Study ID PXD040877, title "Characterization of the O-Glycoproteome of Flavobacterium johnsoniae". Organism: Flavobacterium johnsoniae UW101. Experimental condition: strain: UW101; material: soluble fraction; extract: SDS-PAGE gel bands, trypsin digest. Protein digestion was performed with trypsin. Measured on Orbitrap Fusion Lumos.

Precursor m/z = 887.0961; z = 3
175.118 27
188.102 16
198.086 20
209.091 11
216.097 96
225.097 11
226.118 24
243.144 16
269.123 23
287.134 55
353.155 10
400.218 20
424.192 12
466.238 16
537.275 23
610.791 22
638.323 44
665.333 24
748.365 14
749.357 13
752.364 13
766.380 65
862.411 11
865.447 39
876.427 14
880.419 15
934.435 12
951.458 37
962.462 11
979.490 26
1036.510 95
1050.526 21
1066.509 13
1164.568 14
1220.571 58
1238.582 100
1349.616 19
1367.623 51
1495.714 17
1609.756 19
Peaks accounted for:
mz,ion
175.118,y1
466.238,y3
537.275,y4
638.323,y5
766.380,y6
865.447,y7
979.490,y8
1036.510,y9
1238.582,y10
1367.623,y11
1495.714,y12
748.365,y12++
1609.756,y13
1066.509,y18++
216.097,b2
287.134,b3
400.218,b4
665.333,b6
752.364,b7
880.419,b8
951.458,b9
1050.526,b10
1164.568,b11
749.357,y6-NH3
962.462,y8-NH3
1220.571,y10-H2O
610.791,y10-H2O++
1349.616,y11-H2O
198.086,b2-H2O
269.123,b3-H2O
862.411,b8-H2O
934.435,b9-NH3
188.102,a2
225.097,int HS
243.144,int NK
353.155,int QHS
424.192,int HSQA
Plausible peptides:
* NTALQHSQAVNKEW(ox)GNVQTAYQR (prob. 90%)
PTMs: oxidation on W14
Mass error: -8.8 ppm
Cleavages seen: 20 of 22
Source protein: LemA family protein (Fjoh_1891, A5FIP6)
Neutral mass: 2658.266 Da